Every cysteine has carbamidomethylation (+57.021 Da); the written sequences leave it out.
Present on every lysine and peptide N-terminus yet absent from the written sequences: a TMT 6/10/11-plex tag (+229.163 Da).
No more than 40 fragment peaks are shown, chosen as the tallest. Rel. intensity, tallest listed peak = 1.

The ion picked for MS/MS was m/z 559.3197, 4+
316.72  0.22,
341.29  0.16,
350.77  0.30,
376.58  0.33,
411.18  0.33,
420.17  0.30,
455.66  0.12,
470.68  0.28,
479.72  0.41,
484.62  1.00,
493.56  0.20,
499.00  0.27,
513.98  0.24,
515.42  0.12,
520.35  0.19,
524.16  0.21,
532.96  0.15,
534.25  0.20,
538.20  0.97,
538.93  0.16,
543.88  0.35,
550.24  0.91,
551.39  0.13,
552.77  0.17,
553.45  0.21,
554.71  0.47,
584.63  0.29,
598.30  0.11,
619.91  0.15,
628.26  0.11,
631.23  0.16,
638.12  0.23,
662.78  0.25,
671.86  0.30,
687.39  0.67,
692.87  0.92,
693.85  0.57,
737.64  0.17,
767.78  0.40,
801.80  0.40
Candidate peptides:
1) LKPLEESSMETSLRR, confident
Elemental formula: C90[13C]8H170N24[15N]2O30S
Theoretical neutral mass: 2233.2506 Da
Precursor error: -0.4 ppm
Matched intensity: 20%
Backbone bonds with an ion: 8 of 14
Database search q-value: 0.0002
From protein: Cationic amino acid transporter 4 (Slc7a4, Q8BLQ7)
Fragment annotation:
m/z 316.72: y5^2+
m/z 350.77: b2^2+
m/z 520.35: b5^2+
m/z 534.25: y9^2+
m/z 598.30: y10^2+
m/z 628.26: b7^2+
m/z 662.78: y11^2+
m/z 671.86: b8^2+
m/z 737.64: b9^2+
m/z 767.78: y13^2+
m/z 801.80: b10^2+

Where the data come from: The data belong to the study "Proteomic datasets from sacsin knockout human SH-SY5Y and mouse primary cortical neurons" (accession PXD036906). Organism: Mus musculus. enzyme=trypsin. Ion dissociation was performed by CID. Expect fragment mass errors of up to 0.5 m/z.